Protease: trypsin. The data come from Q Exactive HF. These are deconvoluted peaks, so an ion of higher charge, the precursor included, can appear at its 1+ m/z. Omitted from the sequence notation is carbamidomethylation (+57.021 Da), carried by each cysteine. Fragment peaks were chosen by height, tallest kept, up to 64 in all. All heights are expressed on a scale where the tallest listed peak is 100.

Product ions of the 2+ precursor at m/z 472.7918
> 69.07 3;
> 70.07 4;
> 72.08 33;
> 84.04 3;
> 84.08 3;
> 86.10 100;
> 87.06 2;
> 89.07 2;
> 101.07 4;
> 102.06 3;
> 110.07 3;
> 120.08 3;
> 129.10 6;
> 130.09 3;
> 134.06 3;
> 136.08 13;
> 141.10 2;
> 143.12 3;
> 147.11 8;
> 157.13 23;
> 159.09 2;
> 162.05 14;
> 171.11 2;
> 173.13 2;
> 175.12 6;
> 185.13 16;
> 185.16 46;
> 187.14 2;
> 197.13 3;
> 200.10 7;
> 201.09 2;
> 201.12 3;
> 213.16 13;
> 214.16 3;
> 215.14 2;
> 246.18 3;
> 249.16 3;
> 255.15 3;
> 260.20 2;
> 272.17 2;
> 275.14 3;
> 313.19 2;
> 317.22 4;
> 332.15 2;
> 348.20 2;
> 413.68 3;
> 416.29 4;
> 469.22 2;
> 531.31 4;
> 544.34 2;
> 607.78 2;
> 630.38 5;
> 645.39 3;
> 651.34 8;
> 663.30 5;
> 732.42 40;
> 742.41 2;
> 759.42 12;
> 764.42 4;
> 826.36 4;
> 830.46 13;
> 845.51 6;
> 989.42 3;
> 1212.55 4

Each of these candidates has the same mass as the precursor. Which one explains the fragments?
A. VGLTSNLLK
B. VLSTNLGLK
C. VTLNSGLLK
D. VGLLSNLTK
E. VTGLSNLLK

It's B: VLSTNLGLK. Matches (b and y ions) = 3 for A, 8 for B, 4 for C, 2 for D and 4 for E.

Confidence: 99%
Identified fragments: 147.11 [y1] | 260.20 [y2] | 317.22 [y3] | 544.34 [y5] | 645.39 [y6] | 732.42 [y7] | 845.51 [y8] | 213.16 [b2] | 129.10 [y1-H2O] | 130.09 [y1-NH3] | 185.16 [a2] | 143.12 [internal-LG-CO] | 171.11 [internal-LG] | 173.13 [internal-LS-CO] | 201.12 [internal-LS] | 72.08 [immonium V] | 84.08 [immonium K-NH3] | 86.10 [immonium L/I] | 87.06 [immonium N]